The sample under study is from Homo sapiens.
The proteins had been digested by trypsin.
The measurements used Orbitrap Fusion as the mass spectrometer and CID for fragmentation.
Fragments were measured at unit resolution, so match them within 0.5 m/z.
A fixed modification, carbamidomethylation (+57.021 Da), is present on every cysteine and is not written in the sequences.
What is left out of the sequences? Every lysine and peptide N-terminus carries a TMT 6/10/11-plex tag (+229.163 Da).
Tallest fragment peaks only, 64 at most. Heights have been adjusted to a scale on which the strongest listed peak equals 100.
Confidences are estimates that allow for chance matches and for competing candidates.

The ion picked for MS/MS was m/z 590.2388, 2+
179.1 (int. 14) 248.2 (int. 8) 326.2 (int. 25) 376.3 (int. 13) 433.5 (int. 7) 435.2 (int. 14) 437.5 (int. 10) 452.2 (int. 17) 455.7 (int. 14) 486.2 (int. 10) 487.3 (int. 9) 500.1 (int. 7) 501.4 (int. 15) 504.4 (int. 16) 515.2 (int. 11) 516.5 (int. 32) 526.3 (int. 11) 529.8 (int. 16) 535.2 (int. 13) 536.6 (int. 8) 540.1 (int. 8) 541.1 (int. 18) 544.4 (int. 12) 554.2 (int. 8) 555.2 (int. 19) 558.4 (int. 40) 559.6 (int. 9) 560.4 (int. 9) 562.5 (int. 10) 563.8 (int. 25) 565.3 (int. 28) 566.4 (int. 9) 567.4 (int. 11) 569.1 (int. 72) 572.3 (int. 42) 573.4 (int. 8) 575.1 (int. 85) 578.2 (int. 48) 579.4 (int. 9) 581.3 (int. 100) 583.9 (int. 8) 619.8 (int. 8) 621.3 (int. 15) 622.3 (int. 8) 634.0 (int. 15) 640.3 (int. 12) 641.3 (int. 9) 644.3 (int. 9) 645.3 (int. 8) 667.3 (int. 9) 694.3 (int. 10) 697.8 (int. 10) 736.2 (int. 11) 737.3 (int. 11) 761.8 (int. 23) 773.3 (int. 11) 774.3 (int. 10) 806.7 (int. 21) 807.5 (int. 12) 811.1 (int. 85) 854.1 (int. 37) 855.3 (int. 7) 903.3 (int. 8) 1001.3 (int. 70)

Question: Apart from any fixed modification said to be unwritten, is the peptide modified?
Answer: Yes, modified as follows: oxidation on M3.

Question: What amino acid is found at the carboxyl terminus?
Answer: Cysteine (C)

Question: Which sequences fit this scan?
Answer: TSM[+15.9949]ECFC - 0.95

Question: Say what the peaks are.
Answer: 179.1 [y1], 326.2 [y2], 486.2 [y3], 565.3 [b3], 694.3 [b4], 854.1 [b5], 1001.3 [b6], 581.3 [prec-H2O 2+], 566.4 [b3 M+1], 855.3 [b5 M+1]

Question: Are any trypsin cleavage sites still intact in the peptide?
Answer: No missed sites.

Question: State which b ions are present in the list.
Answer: b3, b4, b5 and b6.

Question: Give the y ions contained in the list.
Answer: y1, y2 and y3.